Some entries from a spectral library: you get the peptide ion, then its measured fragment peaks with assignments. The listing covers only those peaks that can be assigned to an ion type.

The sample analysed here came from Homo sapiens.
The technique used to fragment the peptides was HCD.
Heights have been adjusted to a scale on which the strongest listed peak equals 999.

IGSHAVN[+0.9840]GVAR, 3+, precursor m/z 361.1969
[687.378,777] (y7+), [616.341,674] (y6+), [517.272,999] (y5+), [500.247,158] (y5-NH3+)
[484.748,117] (y10++), [466.241,58] (b5+), [412.722,295] (y8++), [402.246,788] (y4+)
[395.203,80] (b4+), [367.207,81] (a4+), [353.156,420] (int(GSHA)), [345.225,63] (y3+)
[296.135,100] (int(SHA)), [282.119,598] (int(GSH)), [272.124,62] (int(VN[+0.9840]G)), [264.109,292] (int(GSH-H2O))
[246.156,197] (y2+), [229.129,139] (y2-NH3+), [225.098,180] (int(SH)), [209.103,260] (int(HA))
[181.109,96] (int(HA-CO)), [175.119,385] (y1+), [158.092,108] (y1-NH3+), [143.118,71] (a2+)
P(correct): 0.99

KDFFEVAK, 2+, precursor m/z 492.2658
[855.429,999] (y7+), [837.421,108] (b7+), [766.381,132] (b6+), [749.360,53] (b6-NH3+)
[740.400,509] (y6+), [667.314,146] (b5+), [650.287,133] (b5-NH3+), [593.333,219] (y5+)
[539.216,288] (int(DFFE)), [538.268,47] (b4+), [523.256,46] (int(FFEV)), [483.753,514] (prec-NH3++)
[483.262,45] (prec-H2O++), [446.263,135] (y4+), [424.190,130] (int(FFE)), [410.172,110] (int(DFF))
[391.198,55] (b3+), [376.189,93] (int(FEV)), [374.174,45] (b3-NH3+), [317.220,263] (y3+)
[295.145,112] (int(FF)), [277.120,146] (int(FE)), [267.150,57] (int(FF-CO)), [263.105,135] (int(DF))
[244.131,140] (b2+), [235.109,77] (int(DF-CO)), [227.104,144] (b2-NH3+), [226.120,126] (b2-H2O+)
[218.151,356] (y2+), [201.124,44] (y2-NH3+), [200.141,81] (y2-H2O+), [147.114,361] (y1+)
[130.087,245] (y1-NH3+), [129.103,884] (y1-H2O+), [120.082,155] (imm(F))
P(correct): 0.99